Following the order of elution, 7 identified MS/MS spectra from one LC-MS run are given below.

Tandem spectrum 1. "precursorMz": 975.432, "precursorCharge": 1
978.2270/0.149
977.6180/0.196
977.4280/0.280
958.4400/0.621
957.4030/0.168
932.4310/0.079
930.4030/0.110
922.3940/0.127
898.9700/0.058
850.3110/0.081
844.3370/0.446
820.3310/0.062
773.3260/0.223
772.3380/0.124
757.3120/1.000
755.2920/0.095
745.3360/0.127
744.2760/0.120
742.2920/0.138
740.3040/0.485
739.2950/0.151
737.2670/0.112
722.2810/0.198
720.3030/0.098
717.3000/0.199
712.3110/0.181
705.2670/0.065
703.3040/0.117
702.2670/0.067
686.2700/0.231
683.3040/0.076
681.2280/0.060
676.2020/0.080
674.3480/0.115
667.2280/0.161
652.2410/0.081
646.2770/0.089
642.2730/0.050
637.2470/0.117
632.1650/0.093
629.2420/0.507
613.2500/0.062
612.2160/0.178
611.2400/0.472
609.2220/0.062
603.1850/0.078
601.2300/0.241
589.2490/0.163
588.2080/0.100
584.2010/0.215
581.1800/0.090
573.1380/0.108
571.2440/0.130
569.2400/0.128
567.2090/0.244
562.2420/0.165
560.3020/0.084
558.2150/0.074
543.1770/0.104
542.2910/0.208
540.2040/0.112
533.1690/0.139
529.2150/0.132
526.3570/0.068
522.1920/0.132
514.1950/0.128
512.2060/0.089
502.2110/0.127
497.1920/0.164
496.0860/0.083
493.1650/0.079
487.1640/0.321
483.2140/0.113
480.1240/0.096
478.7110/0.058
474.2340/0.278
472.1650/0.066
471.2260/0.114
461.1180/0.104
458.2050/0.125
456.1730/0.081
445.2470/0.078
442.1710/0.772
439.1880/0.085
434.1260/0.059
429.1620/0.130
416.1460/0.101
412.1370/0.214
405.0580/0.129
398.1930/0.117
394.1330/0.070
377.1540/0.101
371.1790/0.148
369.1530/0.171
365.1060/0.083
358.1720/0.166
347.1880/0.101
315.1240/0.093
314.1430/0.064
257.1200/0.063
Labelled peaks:
347.1880,y3 +QSL
560.3020,y6 +AAA
674.3480,y8 +GG
416.1460,b5
487.1640,b6 +A
558.2150,b7 +A
629.2420,b8 +A
757.3120,b9 +Q
844.3370,b10 +S
542.2910,y6-H2O
772.3380,y9-NH3
540.2040,b7-H2O
611.2400,b8-H2O
739.2950,b9-H2O
740.3040,b9-NH3
957.4030,prec-H2O
257.1200,internal GGAA
358.1720,internal AAQS
Leading candidate: GEDGGAAAQSL
How sure: 0.99
Could also be: n/a
Modifications: none; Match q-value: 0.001; From protein: Fructose-bisphosphate aldolase C (ALDOC, P09972)

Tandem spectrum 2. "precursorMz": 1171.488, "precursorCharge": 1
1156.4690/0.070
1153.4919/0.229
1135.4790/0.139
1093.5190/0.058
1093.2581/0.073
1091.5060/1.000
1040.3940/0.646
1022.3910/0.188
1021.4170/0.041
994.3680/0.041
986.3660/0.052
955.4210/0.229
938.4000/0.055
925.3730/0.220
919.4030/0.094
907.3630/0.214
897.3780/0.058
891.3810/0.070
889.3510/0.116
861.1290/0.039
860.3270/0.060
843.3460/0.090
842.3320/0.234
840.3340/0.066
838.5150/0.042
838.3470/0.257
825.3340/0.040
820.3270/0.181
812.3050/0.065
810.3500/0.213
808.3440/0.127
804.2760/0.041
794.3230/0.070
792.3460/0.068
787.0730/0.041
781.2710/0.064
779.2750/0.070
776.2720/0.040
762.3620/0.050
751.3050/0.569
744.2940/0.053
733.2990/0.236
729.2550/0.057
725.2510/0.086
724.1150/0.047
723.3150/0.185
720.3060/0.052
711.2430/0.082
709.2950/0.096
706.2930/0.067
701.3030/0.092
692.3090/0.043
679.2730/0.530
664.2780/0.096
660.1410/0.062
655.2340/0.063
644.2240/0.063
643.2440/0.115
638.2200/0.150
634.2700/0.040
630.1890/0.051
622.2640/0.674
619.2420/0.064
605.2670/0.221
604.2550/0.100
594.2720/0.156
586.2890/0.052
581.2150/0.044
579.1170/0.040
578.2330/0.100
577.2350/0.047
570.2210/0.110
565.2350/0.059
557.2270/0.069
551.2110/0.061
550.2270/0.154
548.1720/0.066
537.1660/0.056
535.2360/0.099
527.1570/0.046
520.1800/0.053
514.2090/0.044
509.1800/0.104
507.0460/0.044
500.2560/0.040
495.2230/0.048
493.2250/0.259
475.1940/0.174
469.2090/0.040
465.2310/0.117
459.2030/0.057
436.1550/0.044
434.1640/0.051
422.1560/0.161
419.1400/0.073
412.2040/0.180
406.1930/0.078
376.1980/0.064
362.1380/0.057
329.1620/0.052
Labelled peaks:
550.2270,y5
679.2730,y6 +E
842.3320,y7 +Y
955.4210,y8 +L
493.2250,b4
622.2640,b5 +E
751.3050,b6 +E
838.3470,b7 +S
925.3730,b8 +S
1040.3940,b9 +D
604.2550,b5-H2O
733.2990,b6-H2O
820.3270,b7-H2O
907.3630,b8-H2O
1022.3910,b9-H2O
465.2310,a4
594.2720,a5
723.3150,a6
810.3500,a7
897.3780,a8
1153.4919,prec-H2O
406.1930,internal ELY
419.1400,internal ESSD
422.1560,internal YEE
509.1800,internal YEES
535.2360,internal ELYE
843.3460,y7+i
Leading candidate: SELYEESSDL
How sure: 0.99
Could also be: n/a
Modifications: none; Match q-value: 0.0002; From protein: EP300-interacting inhibitor of differentiation 1 (EID1, Q9Y6B2)

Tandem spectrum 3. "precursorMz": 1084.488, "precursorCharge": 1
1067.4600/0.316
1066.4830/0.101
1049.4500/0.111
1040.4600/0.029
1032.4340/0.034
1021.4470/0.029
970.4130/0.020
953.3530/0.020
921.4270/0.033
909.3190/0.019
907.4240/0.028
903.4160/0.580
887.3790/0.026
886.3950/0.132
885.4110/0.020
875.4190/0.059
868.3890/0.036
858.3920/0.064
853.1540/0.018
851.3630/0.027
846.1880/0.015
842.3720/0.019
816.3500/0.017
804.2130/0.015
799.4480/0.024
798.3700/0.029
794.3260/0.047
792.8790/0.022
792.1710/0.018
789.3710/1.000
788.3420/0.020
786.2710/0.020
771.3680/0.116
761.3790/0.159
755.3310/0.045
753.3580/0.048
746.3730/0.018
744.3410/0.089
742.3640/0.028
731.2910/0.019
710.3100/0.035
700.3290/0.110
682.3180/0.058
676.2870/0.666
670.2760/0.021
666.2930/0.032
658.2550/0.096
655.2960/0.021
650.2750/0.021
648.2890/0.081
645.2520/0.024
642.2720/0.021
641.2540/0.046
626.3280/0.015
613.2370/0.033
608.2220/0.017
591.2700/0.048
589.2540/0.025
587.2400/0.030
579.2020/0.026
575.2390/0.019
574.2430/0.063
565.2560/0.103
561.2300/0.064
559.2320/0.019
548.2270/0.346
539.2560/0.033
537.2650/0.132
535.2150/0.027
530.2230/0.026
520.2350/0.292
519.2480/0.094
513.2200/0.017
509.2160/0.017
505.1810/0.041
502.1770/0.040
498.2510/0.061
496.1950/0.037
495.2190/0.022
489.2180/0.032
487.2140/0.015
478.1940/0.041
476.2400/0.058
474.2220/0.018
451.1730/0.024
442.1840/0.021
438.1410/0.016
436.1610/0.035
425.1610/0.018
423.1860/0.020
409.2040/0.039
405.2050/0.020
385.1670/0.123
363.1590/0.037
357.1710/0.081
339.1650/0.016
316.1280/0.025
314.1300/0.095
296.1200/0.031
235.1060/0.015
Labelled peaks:
296.1200,y2 +NY
409.2040,y3 +L
537.2650,y4 +Q
700.3290,y5 +Y
771.3680,y6 +A
886.3950,y7 +D
314.1300,b3 +PTD
385.1670,b4 +A
548.2270,b5 +Y
676.2870,b6 +Q
789.3710,b7 +L
903.4160,b8 +N
519.2480,y4-H2O
520.2350,y4-NH3
868.3890,y7-H2O
970.4130,y8-NH3
530.2230,b5-H2O
885.4110,b8-H2O
357.1710,a4
648.2890,a6
761.3790,a7
875.4190,a8
1066.4830,prec-H2O
1067.4600,prec-NH3
235.1060,internal AY
363.1590,internal AYQ
405.2050,internal YQL
451.1730,internal TDAY
476.2400,internal AYQL
478.1940,internal DAYQ
Leading candidate: PTDAYQLNY
How sure: 0.99
Could also be: n/a
Modifications: none; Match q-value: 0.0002; From protein: Coatomer subunit alpha (COPA, P53621)

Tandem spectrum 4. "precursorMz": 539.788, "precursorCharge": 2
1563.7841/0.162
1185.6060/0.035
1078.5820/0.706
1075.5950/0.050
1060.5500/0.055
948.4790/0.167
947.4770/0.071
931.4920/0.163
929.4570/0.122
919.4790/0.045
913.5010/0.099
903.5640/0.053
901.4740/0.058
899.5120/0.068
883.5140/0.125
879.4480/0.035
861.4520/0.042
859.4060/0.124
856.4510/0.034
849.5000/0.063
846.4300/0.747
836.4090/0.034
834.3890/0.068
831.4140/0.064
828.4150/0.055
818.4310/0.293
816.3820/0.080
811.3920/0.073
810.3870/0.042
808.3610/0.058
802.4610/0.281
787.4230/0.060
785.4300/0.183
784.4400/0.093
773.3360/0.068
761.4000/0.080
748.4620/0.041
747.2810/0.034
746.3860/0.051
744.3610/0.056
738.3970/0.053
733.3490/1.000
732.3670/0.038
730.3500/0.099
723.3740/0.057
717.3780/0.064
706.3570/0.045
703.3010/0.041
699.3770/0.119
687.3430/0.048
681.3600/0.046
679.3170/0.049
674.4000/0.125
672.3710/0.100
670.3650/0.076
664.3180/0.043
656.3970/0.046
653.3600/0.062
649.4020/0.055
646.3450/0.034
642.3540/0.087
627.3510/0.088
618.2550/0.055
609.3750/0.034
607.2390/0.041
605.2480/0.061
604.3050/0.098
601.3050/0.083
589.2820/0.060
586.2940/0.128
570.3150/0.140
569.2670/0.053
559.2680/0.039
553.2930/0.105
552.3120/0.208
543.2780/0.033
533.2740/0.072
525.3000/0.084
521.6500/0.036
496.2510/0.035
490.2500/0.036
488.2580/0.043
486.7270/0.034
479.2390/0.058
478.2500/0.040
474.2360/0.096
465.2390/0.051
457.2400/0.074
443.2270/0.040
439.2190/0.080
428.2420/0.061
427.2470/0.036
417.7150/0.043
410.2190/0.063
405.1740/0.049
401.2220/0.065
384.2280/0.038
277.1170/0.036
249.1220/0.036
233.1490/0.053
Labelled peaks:
233.1490,y2 +TL
674.4000,y6
802.4610,y7 +Q
931.4920,y8 +E
277.1170,b2 +FE
405.1740,b3 +Q
533.2740,b4 +K
604.3050,b5 +A
733.3490,b6 +E
846.4300,b7 +I
947.4770,b8 +T
474.2360,b8²⁺
656.3970,y6-H2O
784.4400,y7-H2O
785.4300,y7-NH3
913.5010,y8-H2O
586.2940,b5-H2O
828.4150,b7-H2O
929.4570,b8-H2O
465.2390,b8-H2O²⁺
249.1220,a2
818.4310,a7
919.4790,a8
1078.5820,prec
457.2400,internal EQKA
Leading candidate: FEQKAEITL
How sure: 0.99
Could also be: n/a
Modifications: none; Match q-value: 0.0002; From protein: Coatomer subunit gamma-2 (COPG2, Q9UBF2)

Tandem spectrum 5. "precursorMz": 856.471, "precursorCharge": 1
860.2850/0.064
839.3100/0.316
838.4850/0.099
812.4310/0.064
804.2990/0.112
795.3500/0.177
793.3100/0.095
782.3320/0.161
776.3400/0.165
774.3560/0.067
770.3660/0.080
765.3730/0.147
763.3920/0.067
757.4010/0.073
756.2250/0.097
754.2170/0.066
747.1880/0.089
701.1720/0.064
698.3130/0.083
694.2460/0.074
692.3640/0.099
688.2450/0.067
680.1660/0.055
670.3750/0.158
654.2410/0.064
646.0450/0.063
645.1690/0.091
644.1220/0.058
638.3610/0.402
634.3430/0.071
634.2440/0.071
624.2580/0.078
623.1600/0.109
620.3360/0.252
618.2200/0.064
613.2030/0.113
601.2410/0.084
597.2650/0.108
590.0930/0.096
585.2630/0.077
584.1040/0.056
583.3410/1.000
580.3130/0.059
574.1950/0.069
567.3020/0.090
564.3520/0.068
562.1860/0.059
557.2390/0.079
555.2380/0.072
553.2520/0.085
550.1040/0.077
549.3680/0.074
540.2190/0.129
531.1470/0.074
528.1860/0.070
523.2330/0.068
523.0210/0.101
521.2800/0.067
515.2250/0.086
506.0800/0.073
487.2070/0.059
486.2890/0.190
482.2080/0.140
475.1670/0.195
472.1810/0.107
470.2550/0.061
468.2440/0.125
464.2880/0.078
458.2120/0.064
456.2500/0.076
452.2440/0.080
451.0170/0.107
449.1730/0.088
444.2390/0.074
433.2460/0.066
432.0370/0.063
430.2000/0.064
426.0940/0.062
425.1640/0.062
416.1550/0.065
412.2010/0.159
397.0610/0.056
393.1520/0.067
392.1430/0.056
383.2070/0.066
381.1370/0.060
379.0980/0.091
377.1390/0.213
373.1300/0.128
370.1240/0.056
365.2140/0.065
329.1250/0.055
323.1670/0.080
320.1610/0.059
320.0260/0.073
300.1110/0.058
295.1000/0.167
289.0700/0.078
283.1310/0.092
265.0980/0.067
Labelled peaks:
486.2890,y5
583.3410,y6 +P
670.3750,y7 +S
757.4010,y8 +S
468.2440,b5
567.3020,b6 +V
638.3610,b7 +A
620.3360,b7-H2O
365.2140,internal PPVA
452.2440,internal PPVAS
Leading candidate: VSSPPVASL
How sure: 0.99
Could also be: n/a
Modifications: none; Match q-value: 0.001; From protein: Fibrocystin-L (PKHD1L1, Q86WI1)

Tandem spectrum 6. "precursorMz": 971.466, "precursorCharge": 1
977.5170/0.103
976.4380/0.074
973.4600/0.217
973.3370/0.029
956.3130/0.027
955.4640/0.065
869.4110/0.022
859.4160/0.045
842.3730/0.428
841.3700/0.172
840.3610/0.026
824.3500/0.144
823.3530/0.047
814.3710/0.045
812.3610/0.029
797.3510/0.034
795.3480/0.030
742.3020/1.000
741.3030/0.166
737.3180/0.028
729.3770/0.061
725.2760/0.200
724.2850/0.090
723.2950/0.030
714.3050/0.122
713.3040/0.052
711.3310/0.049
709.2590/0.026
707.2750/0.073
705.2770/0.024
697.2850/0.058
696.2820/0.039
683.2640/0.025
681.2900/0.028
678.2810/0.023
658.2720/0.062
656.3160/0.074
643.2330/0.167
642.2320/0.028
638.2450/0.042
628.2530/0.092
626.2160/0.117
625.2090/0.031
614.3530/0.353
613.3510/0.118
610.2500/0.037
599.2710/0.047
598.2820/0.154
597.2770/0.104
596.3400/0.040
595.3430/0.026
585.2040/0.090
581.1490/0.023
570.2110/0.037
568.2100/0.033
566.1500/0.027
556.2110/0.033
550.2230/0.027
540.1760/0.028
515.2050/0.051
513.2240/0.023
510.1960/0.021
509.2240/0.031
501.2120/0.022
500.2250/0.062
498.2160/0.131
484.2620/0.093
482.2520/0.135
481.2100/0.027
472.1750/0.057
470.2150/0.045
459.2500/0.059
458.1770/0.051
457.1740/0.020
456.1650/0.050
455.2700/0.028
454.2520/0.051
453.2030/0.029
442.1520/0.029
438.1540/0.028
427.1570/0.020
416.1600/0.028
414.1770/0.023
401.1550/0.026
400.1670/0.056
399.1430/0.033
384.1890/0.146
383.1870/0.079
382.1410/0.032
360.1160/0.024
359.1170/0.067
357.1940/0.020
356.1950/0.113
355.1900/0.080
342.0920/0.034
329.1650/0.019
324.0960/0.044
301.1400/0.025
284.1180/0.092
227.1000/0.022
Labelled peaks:
613.3510,y6
359.1170,b3 +NED
456.1650,b4 +P
585.2040,b5 +E
642.2320,b6 +G
741.3030,b7 +V
840.3610,b8 +V
595.3430,y6-H2O
438.1540,b4-H2O
625.2090,b6-NH3
723.2950,b7-H2O
724.2850,b7-NH3
823.3530,b8-NH3
713.3040,a7
812.3610,a8
360.1160,b3+i
457.1740,b4+i
Leading candidate: NEDPEGVVL
How sure: 0.90
Could also be: n/a
Modifications: none; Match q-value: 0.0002; From protein: Epithelial discoidin domain-containing receptor 1 (DDR1, Q08345)

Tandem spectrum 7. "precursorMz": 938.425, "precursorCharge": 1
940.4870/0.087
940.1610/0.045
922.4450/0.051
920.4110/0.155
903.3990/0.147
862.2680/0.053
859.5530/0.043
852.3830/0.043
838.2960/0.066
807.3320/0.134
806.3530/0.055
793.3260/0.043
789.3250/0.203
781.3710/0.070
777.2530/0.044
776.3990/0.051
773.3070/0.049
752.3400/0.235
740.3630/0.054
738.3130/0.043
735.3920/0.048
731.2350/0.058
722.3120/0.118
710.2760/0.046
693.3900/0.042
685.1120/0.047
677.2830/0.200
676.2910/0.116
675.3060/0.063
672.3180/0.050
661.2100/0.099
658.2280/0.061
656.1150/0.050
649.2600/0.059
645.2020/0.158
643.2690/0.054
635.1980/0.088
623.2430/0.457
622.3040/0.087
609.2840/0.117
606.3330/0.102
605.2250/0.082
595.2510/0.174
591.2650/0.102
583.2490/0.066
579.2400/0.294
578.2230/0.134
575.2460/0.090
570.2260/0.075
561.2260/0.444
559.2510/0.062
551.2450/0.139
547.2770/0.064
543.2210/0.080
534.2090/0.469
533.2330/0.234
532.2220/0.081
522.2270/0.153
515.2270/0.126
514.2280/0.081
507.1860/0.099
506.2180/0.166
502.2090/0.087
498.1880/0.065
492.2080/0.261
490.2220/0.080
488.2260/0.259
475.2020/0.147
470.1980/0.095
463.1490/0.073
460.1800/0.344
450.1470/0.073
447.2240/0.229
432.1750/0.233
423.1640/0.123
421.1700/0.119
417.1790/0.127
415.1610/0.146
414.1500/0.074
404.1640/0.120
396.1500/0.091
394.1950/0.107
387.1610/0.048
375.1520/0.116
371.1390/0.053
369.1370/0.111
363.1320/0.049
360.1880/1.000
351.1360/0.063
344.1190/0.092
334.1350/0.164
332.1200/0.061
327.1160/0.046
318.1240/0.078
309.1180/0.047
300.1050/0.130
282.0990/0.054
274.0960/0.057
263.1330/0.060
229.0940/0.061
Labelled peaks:
360.1880,y3 +PML
447.2240,y4 +S
334.1350,b3 +GEF
421.1700,b4 +S
492.2080,b5 +A
579.2400,b6 +S
676.2910,b7 +P
807.3320,b8 +M
561.2260,b6-H2O
789.3250,b8-H2O
551.2450,a6
920.4110,prec-H2O
387.1610,internal ASPM
Leading candidate: GEFSASPML
How sure: 0.99
Could also be: n/a
Modifications: none; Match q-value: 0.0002; From protein: Serine/arginine repetitive matrix protein 2 (SRRM2, Q9UQ35)

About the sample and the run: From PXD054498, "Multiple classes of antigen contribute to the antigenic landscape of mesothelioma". The sample was prepared from Homo sapiens. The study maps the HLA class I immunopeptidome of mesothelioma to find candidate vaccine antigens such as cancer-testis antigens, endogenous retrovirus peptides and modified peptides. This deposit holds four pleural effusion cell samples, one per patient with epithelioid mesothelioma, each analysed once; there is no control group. Sample details: material: pleural effusion cells; clinical group: epithelioid malignant pleural mesothelioma; extract: HLA class I peptides (W6/32 immunoprecipitation). Note that the peptides were measured with no protease digestion. The peptides were measured on Bruker Daltonics timsTOF series.